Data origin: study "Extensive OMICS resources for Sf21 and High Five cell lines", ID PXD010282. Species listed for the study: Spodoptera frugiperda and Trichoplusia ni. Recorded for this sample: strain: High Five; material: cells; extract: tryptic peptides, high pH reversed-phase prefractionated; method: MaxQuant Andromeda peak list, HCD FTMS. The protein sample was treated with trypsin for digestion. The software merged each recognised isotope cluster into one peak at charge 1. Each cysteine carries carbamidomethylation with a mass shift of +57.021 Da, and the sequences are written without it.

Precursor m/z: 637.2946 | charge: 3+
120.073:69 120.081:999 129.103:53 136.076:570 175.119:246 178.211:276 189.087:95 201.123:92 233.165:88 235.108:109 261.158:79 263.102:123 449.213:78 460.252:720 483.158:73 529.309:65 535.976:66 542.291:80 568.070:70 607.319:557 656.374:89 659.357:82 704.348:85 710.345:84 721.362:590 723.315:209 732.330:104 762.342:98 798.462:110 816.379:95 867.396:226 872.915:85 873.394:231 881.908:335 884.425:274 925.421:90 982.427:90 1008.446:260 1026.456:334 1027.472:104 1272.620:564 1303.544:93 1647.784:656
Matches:
* FDLDRDYTYNFGVER, 0.99
Modifications: none | Chemical formula: C86H120N22O28 | Intensity explained: 70% | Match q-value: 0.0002 | Measured neutral mass: 1908.862 Da
Fragment assignments:
120.081	F immonium
136.076	Y immonium
175.119	y1
235.108	a2
263.102	b2
460.252	y4
607.319	y5
704.348	y6-NH3
710.345	y11^2
721.362	y6
762.342	b6
867.396	y7-NH3
873.394	y14-NH3^2
881.908	y14^2
884.425	y7
1008.446	b8-H2O
1026.456	b8
1303.544	b10
1647.784	y13